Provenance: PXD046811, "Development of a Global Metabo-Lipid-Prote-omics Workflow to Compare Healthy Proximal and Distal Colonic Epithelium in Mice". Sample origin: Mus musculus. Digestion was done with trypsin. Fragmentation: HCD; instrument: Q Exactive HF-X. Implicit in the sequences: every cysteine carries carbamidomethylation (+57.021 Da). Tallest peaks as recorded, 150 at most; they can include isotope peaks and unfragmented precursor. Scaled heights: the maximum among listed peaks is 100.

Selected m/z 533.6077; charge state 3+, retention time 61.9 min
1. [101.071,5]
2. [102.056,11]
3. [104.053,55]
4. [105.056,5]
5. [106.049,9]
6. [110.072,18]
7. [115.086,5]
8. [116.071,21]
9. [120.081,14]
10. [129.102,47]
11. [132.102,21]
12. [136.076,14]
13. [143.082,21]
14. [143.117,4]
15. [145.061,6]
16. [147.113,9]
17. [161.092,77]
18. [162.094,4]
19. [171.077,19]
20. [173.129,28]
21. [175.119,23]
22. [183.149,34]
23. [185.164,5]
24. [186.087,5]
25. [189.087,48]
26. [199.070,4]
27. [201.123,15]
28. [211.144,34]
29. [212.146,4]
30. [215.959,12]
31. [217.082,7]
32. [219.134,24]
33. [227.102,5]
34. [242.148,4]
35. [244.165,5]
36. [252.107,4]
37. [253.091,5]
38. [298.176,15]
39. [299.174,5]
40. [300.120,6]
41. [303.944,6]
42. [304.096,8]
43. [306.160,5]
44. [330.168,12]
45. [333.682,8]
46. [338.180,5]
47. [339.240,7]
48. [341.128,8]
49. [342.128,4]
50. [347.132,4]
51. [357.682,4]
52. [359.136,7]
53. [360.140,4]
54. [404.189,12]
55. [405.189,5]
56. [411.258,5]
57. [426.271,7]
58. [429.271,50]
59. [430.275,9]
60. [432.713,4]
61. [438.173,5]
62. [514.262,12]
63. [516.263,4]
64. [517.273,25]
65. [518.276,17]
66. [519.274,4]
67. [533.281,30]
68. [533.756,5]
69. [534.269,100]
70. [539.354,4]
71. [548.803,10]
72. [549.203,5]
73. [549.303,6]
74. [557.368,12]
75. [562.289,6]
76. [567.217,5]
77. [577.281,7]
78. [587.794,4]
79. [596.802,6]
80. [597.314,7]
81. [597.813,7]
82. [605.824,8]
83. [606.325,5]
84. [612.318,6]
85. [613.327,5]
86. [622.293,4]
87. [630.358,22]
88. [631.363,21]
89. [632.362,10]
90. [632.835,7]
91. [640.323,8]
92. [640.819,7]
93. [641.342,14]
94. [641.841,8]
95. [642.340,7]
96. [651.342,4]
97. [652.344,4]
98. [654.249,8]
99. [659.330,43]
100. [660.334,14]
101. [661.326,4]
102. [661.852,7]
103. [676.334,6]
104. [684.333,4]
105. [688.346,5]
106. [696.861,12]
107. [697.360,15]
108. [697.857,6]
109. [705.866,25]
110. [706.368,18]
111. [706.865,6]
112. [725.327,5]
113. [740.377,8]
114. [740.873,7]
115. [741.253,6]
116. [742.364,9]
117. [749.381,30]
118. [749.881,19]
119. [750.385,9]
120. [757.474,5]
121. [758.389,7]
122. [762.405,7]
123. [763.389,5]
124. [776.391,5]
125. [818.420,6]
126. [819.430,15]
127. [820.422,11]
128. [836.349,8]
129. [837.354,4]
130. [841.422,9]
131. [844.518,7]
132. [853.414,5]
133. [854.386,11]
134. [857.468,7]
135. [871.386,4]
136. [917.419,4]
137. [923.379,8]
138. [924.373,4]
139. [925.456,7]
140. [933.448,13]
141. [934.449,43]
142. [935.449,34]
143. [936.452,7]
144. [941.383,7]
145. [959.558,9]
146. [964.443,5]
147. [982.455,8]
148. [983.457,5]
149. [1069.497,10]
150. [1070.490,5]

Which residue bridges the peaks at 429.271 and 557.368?
They sit 128.097 apart, and that matches lysine (K) (residue mass 128.095).

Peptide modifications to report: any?
None.

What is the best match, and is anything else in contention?
TSEANHDSSLKPLSI, 0.99

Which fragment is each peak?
{"132.102": "y1", "219.134": "y2", "429.271": "y4", "557.368": "y5", "757.474": "y7", "844.518": "y8", "548.803": "y10²⁺", "605.824": "y11²⁺", "641.342": "y12²⁺", "705.866": "y13²⁺", "749.381": "y14²⁺", "189.087": "b2", "201.123": "y2-H2O", "411.258": "y4-H2O", "539.354": "y5-H2O", "597.314": "y11-NH3²⁺", "632.835": "y12-NH3²⁺", "696.861": "y13-H2O²⁺", "697.360": "y13-NH3²⁺", "740.377": "y14-H2O²⁺", "171.077": "b2-H2O", "300.120": "b3-H2O", "161.092": "a2", "298.176": "int PLS", "339.240": "int LKP", "426.271": "int SLKP", "438.173": "int ANHD", "102.056": "imm(E)", "110.072": "imm(H)", "162.094": "a2 isotope", "430.275": "y4 isotope", "549.303": "y10²⁺ isotope", "597.813": "y11-NH3²⁺ isotope", "606.325": "y11²⁺ isotope", "641.841": "y12²⁺ isotope", "642.340": "y12²⁺ 2nd isotope", "697.857": "y13-NH3²⁺ isotope", "706.368": "y13²⁺ isotope", "706.865": "y13²⁺ 2nd isotope", "740.873": "y14-H2O²⁺ isotope", "749.881": "y14²⁺ isotope", "750.385": "y14²⁺ 2nd isotope"}

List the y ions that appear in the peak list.
y1, y2, y4, y5, y7, y8, y10, y11, y12, y13 and y14.

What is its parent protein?
Carbonic anhydrase 1 (Ca1, P13634), residues 36 to 50.